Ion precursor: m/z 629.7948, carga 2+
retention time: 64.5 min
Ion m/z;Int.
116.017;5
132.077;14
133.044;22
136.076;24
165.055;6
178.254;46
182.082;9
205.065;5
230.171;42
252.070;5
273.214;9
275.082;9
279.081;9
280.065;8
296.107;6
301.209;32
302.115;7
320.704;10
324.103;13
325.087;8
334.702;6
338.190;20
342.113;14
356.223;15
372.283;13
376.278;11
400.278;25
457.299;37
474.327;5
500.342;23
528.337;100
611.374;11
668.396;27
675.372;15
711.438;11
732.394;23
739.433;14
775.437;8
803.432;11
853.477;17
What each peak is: 182.082 [y(1) +Y] | 342.113 [y(2) +C[Carbamidomethyl]] | 301.209 [b(1) +[TMT6plex]-A] | 400.278 [b(2) +V] | 457.299 [b(3) +G] | 528.337 [b(4) +A] | 675.372 [b(5) +M[Oxidation]] | 732.394 [b(6) +G] | 803.432 [b(7) +A] | 324.103 [y(2)-H2O] | 611.374 [b(5)-CH4SO] | 668.396 [b(6)-CH4SO] | 739.433 [b(7)-CH4SO] | 853.477 [b(8)-CH4SO] | 273.214 [a(1)] | 372.283 [a(2)] | 500.342 [a(4)] | 775.437 [a(7)] | 205.065 [int. M[Oxidation]G] | 275.082 [int. NC[Carbamidomethyl]] | 133.044 [imm. C(cam)] | 136.076 [imm. Y] | 230.171 [cleaved tag]
Matches:
- [TMT6plex]-AVGAM[Oxidation]GANC[Carbamidomethyl]Y (high)
Mods: a TMT 6/10/11-plex tag on the N-terminus, oxidation on M5 and carbamidomethylation on C9 | Calculated monoisotopic mass: 1257.5685 Da | Error: +5.2 ppm | Matched intensity: 72% | Protein: Beta-lactamase domain protein (Dhaf_3607, B8FQT7) | Species: Desulfitobacterium hafniense | Neutral mass: 1257.575 Da | Cleavage: one end was not made by the enzyme | Residues the ladder does not order: none

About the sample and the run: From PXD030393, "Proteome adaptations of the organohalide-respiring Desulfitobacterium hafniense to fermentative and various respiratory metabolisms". Species: Desulfitobacterium hafniense DCB-2. Sample details: strain: DCB-2; material: cells; extract: OFF-Gel peptide fraction; fraction: 06. Proteolytic enzyme: trypsin. MS/MS on Orbitrap Fusion Lumos, fragmentation by HCD.